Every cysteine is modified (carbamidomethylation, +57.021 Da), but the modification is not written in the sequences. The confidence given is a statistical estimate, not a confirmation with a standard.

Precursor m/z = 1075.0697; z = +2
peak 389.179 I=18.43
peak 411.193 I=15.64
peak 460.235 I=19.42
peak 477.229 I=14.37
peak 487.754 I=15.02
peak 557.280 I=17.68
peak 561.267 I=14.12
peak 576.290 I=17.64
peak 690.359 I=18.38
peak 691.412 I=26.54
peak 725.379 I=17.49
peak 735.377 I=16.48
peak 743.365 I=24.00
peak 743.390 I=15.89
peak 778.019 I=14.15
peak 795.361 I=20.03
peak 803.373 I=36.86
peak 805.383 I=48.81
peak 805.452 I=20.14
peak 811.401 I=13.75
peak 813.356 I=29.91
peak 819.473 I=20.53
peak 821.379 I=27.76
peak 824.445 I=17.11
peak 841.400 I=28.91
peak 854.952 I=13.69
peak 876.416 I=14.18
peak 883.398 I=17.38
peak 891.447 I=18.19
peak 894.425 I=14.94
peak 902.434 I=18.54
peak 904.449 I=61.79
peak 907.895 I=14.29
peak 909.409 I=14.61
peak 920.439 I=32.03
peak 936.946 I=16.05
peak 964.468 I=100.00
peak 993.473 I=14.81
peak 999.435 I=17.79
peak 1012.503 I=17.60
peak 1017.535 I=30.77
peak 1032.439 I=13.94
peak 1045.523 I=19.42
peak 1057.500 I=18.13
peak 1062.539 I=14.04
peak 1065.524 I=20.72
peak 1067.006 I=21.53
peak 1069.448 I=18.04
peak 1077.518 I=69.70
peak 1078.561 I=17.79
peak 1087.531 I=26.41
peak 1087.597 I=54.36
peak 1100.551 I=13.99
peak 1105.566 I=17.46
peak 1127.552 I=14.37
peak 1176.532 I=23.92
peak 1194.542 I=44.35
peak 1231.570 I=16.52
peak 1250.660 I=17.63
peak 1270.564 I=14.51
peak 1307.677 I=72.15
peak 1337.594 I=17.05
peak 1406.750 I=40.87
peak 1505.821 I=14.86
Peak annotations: 1307.677 = y13, 1087.597 = y11, 1406.750 = y14, 1045.523 = b10-17, 1250.660 = y12, 725.379 = b7-18, 824.445 = b8-18, 743.390 = b7, 1505.821 = y15, 1062.539 = b10
Shortlist:
1. LQDSVTVVGYPLGGDTISVTK (0.90)
Modified residues: none | Chemical formula: C95H157N23O33 | Monoisotopic mass: 2148.1314 Da | Precursor error: -3.1 ppm | Backbone bonds with an ion: 5 of 20 | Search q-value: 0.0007 | Measured neutral mass: 2148.125 Da

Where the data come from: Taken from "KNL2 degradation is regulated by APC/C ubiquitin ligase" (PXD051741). Sample species: Arabidopsis thaliana. Experimental condition: extract: IgG bead affinity purification, in-gel tryptic digest. Proteins were digested with trypsin. Spectra from maXis.